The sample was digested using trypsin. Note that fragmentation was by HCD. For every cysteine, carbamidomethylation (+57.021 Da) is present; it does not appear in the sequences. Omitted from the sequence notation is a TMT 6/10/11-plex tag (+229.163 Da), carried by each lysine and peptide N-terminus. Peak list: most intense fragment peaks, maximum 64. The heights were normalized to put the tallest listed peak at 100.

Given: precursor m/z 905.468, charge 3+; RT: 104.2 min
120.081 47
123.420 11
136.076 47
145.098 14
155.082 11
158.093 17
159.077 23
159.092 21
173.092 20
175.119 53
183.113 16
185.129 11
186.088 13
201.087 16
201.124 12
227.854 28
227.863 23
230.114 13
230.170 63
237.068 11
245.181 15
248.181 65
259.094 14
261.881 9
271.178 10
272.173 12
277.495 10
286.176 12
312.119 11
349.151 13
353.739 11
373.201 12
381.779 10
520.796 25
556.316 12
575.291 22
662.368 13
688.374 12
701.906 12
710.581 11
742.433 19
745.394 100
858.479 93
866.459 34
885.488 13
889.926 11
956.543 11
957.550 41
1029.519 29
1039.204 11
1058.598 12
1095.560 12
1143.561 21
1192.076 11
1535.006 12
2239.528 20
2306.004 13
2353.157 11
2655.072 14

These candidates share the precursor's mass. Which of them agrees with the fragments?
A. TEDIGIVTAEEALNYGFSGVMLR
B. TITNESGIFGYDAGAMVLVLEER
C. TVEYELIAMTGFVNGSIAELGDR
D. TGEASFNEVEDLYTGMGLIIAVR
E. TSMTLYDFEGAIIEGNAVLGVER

Selected: A, TEDIGIVTAEEALNYGFSGVMLR. The b and y ions that match come to 11 for A, 1 for B, 1 for C, 1 for D and 1 for E.

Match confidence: very strong
Annotation: Imm-F (120.081) | Imm-Y (136.076) | TA-CO internal (145.098) | TA-H2O internal (155.082) | y1-NH3 (158.093) | TA internal (173.092) | y1 (175.119) | VT-H2O internal (183.113) | AL internal (185.129) | AE internal (201.087) | VT internal (201.124) | tag ion (230.170) | EE internal (259.094) | y2-NH3 (271.178) | GFSG internal (349.151) | b3 (575.291) | y6 (662.368) | b4 (688.374) | b5 (745.394) | b6 (858.479) | y8 (866.459) | b7 (957.550) | y9 (1029.519) | b8 (1058.598) | y10 (1143.561)